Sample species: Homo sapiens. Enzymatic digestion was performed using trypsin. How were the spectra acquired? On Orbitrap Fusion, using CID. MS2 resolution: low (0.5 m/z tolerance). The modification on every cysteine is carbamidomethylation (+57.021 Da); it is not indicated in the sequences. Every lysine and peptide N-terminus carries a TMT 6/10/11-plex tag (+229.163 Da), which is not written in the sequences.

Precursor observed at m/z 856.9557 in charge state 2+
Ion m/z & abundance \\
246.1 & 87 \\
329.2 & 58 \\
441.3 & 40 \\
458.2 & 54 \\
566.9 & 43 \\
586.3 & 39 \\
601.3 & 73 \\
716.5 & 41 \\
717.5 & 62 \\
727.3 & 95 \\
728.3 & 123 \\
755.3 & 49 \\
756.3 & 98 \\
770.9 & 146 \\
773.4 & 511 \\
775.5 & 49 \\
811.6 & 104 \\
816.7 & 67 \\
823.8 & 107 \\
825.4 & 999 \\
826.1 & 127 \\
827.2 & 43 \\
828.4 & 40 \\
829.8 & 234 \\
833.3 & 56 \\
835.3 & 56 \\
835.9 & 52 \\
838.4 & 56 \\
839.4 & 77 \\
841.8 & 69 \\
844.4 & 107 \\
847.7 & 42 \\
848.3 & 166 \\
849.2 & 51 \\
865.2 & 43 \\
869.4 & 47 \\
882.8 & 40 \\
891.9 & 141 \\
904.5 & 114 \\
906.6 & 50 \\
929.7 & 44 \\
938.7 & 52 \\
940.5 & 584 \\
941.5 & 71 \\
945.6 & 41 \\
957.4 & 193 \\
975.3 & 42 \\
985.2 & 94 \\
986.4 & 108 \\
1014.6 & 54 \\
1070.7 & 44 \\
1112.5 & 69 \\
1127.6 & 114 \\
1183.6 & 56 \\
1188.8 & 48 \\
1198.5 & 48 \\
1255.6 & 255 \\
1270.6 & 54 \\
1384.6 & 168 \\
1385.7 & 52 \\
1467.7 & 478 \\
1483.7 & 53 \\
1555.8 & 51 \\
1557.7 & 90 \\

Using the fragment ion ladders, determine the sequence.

The neutral mass calculated from the precursor m/z 856.9557 and charge 2+ is 1711.897 Da.

The y ladder begins at 19.018 (water plus a proton) and is read from the C-terminus:
y2 246.1: +227.1 = possibly A + R, or L/I + N, or Q + V (order not shown)
y4 458.2: +212.1 = possibly D + P, or L/I + V (order not shown)
y5 586.3: +128.1 = Q
y ion 869.4: +283.1 = possibly P + W (order not shown)
y ion 940.5: +71.1 = A
y ion 1112.5: +172.0 = possibly A + T, or D + G (order not shown)
y ion 1183.6: +71.1 = A
y ion 1270.6: +87.0 = S
y ion 1384.6: +114.0 = N
Step from the last y ion to MH+: 328.3 = V with the terminal +229.16

For the b series, read from the N-terminus and start from a proton (1.007):
b1 329.2: +328.2 = V with the terminal +229.16
b ion 601.3: +272.1 = residues left unassigned
b ion 773.4: +172.1 = possibly A + T, or D + G (order not shown)
b ion 844.4: +71.0 = A
b ion 957.4: +113.0 = L/I
b ion 1014.6: +57.2 = G
b ion 1127.6: +113.0 = L/I
b ion 1255.6: +128.0 = Q
b ion 1467.7: +212.1 = possibly D + P, or L/I + V (order not shown)
Gap from the last b ion to MH+ - H2O: 227.2 = possibly A + R, or L/I + N, or Q + V (order not shown)

Combined: VNSA<gap 172.1>ALGLQ<gap 212.1><gap 227.1>. These steps give only the mass of each gap. Any L could be I.

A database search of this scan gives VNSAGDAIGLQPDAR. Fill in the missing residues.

GD accounts for the 172.1 gap (calc. 172.048).
PD accounts for the 212.1 gap (calc. 212.080).
AR accounts for the 227.1 gap (calc. 227.138).
Total: 1711.906 Da calculated, 1711.897 Da from the precursor.

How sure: 99%
Peak identities:
* 246.1 = y2
* 458.2 = y4
* 586.3 = y5
* 869.4 = y8
* 940.5 = y9
* 1112.5 = y11
* 1183.6 = y12
* 1270.6 = y13
* 1384.6 = y14
* 329.2 = b1
* 601.3 = b4
* 773.4 = b6
* 844.4 = b7
* 957.4 = b8
* 1014.6 = b9
* 1127.6 = b10
* 1255.6 = b11
* 1467.7 = b13
* 755.3 = b6-H2O
* 756.3 = y7 or b6-NH3
* 941.5 = y9 13C
* 1385.7 = y14 13C